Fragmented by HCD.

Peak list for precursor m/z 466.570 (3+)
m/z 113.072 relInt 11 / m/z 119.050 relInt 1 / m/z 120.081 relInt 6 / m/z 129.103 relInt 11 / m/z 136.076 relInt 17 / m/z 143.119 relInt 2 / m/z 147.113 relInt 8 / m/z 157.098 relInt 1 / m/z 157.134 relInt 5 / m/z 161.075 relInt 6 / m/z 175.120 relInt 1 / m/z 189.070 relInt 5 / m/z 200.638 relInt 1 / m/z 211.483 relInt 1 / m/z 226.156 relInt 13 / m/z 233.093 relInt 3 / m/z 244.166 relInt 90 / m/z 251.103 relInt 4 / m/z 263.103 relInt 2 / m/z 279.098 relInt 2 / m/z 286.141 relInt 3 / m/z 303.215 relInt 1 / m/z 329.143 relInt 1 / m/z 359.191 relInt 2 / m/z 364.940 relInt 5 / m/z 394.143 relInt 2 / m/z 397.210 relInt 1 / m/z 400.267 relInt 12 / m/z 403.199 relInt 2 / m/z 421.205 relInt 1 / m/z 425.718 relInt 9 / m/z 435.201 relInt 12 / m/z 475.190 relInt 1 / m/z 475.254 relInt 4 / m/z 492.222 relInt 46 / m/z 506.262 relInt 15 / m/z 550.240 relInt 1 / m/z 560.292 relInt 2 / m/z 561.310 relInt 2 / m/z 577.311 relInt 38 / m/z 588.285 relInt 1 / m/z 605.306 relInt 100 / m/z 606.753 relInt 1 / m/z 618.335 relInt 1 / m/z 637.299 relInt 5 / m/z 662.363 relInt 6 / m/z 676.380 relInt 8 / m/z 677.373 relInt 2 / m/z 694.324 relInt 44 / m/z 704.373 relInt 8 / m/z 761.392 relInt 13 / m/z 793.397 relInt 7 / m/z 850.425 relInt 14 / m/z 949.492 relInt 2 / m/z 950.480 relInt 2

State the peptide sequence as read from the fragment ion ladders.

Precursor: m/z 466.570; charge: 3+; neutral mass: 1396.688 Da.

The y series is read from the C-terminus and starts from water plus a proton (19.018):
y1 147.113: +128.095 = K
y2 244.166: +97.053 = P
y3 359.191: +115.025 = D
y4 506.262: +147.071 = F
y5 637.299: +131.037 = M
y6 694.324: +57.025 = G
y7 793.397: +99.073 = V
Last y ion to MH+: 604.30 = a gap, not read here

Reading from the N-terminal end, the b series starts at a proton (1.007):
b? 435.201: +434.194 = a gap, not read here
b? 492.222: +57.021 = G
b? 605.306: +113.084 = L/I
b? 704.373: +99.067 = V
b? 761.392: +57.019 = G

What the steps support is [434.194 Da]GLVGMFDPK; they leave the rest open. L stands for leucine or isoleucine, which have the same mass.

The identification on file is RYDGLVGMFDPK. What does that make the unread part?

434.194 = RYD (calculated 434.191)
The peptide's calculated mass is 1396.681 Da.

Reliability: confident, 99%
Marked peaks:
147.11  y1
244.17  y2
359.19  y3
506.26  y4
637.30  y5
694.32  y6
793.40  y7
435.20  b3
492.22  b4
605.31  b5
704.37  b6
761.39  b7
129.10  y1-H2O
226.16  y2-H2O
475.19  b4-NH3
588.29  b5-NH3
577.31  a5
676.38  a6
157.10  internal-VG
161.08  internal-GM-CO
189.07  internal-GM
251.10  internal-YD-CO
263.10  internal-FD
279.10  internal-YD
286.14  internal-DGL
394.14  internal-MFD
120.08  Imm-F
136.08  Imm-Y